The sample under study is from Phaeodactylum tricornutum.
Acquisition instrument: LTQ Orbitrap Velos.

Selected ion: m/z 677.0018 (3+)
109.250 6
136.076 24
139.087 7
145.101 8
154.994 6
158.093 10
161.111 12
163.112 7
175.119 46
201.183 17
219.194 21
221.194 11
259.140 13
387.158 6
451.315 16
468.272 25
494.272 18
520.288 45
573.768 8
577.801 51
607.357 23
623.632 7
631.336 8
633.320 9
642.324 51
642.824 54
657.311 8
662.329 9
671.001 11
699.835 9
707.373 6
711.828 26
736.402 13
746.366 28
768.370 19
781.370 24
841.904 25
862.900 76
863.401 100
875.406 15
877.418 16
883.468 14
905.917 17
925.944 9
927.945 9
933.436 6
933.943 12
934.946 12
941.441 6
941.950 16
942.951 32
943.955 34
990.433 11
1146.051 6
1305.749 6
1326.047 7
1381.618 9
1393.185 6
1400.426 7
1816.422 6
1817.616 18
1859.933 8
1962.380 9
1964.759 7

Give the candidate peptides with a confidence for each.
[iTRAQ8plex]-YYDEDRFEIFATR
Posterior probability: 99%
Other candidates: none

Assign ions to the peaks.
136.08 imm. Y; 158.09 y1-NH3; 175.12 y1; 259.14 y2-NH3; 468.27 b1; 494.27 y4; 520.29 y8++; 573.77 b6++; 577.80 y9++; 607.36 y5; 631.34 b2; 633.32 y10-H2O++; 642.32 y10++; 642.82 y10++ isotope; 671.00 precursor-H2O+++; 699.84 y11++; 711.83 b8++; 736.40 y6; 746.37 b3; 768.37 b9++; 781.37 y12++; 841.90 b10++; 875.41 b4; 877.42 b11++; 883.47 y7; 927.95 b12++; 990.43 b5

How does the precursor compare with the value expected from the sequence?
That is an error of -2.9 ppm, since the calculated m/z is 677.0038.